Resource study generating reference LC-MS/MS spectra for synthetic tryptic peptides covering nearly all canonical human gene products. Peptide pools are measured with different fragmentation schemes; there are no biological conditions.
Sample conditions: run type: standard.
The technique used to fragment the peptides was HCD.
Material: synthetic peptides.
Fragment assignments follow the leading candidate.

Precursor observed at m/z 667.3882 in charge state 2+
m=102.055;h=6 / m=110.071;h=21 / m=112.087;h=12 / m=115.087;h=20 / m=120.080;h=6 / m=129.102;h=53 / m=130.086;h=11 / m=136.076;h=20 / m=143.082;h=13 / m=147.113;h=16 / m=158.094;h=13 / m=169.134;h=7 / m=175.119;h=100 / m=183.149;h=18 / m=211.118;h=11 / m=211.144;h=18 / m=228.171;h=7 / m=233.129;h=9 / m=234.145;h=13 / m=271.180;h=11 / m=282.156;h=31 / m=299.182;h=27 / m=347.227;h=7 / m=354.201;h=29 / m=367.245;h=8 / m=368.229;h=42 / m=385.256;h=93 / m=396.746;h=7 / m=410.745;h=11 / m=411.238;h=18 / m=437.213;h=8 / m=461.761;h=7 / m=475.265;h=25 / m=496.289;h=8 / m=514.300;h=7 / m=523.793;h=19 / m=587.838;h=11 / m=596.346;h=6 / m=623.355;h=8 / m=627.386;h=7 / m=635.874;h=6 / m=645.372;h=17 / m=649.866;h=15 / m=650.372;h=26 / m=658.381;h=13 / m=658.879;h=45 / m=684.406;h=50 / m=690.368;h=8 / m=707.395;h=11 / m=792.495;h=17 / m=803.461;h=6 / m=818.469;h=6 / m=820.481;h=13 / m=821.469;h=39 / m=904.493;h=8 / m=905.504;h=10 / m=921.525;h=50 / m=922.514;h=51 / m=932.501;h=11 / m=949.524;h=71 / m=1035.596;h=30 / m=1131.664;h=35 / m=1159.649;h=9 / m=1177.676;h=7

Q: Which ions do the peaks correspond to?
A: 175.119 y1 +R, 385.256 y3 +PL, 514.300 y4 +E, 627.386 y5 +L, 684.406 y6 +G, 821.469 y7 +H, 411.238 y7++, 922.514 y8 +T, 461.761 y8++, 1035.596 y9 +L, 596.346 y10++ +R, 143.082 b2 +AA, 299.182 b3 +R, 650.372 b6 +LTH, 707.395 b7 +G, 354.201 b7++, 820.481 b8 +L, 410.745 b8++, 949.524 b9 +E, 475.265 b9++, 523.793 b10++ +P, 1159.649 b11 +L, 158.094 y1-NH3, 271.180 y2-NH3, 367.245 y3-H2O, 368.229 y3-NH3, 904.493 y8-H2O, 587.838 y10-NH3++, 623.355 y11-NH3++, 282.156 b3-NH3, 496.289 b5-NH3, 690.368 b7-NH3, 803.461 b8-NH3, 932.501 b9-NH3, 115.087 a2, 921.525 a9, 1131.664 a11, 658.381 prec-H2O++, 658.879 prec-NH3++, 183.149 int(PL-CO), 211.144 int(PL), 437.213 int(HGLE), 102.055 immonium E, 110.071 immonium H, 112.087 immonium R-NH3

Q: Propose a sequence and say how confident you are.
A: AARLTHGLEPLR (0.99)

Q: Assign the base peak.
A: The peak at m/z 175.119 belongs to y1, i.e. the last residue (R), charge 1+.